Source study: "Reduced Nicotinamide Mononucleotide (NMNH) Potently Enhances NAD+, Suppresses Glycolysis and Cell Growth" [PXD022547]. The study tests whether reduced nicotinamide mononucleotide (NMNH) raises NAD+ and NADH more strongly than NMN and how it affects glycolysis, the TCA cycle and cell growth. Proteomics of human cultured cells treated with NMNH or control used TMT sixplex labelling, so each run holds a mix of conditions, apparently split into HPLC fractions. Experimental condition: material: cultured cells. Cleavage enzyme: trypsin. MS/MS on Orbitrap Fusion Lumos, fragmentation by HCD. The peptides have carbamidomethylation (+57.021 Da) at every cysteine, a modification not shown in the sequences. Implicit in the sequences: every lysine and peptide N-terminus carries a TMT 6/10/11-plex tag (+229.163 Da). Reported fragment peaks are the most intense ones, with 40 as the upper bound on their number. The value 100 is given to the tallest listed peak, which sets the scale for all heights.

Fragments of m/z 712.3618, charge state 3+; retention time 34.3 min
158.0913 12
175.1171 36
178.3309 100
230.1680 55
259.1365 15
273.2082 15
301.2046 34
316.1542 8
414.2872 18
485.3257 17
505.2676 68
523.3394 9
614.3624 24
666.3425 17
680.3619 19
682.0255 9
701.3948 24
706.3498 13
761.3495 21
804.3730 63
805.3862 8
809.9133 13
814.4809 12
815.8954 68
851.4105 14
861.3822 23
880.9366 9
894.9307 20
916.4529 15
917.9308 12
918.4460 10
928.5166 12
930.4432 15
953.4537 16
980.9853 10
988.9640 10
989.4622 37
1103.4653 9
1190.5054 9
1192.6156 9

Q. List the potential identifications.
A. AIAESLNSCRPSDASATR
Confidence in the match: 99%

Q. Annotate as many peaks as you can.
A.
y1-NH3	158.0913
y1	175.1171
tag ion	230.1680
y2-NH3	259.1365
a1	273.2082
b1	301.2046
b2	414.2872
b3	485.3257
y5	505.2676
b4	614.3624
b10 2+	666.3425
b5	701.3948
p-H2O 3+	706.3498
y14 2+	761.3495
y8	804.3730
b6	814.4809
b13 2+	815.8954
b14 2+	851.4105
y16 2+	861.3822
b15 2+	894.9307
y17 2+	917.9308
b7	928.5166
b16 2+	930.4432
b17 2+	980.9853
y10-NH3	1103.4653
y11-NH3	1190.5054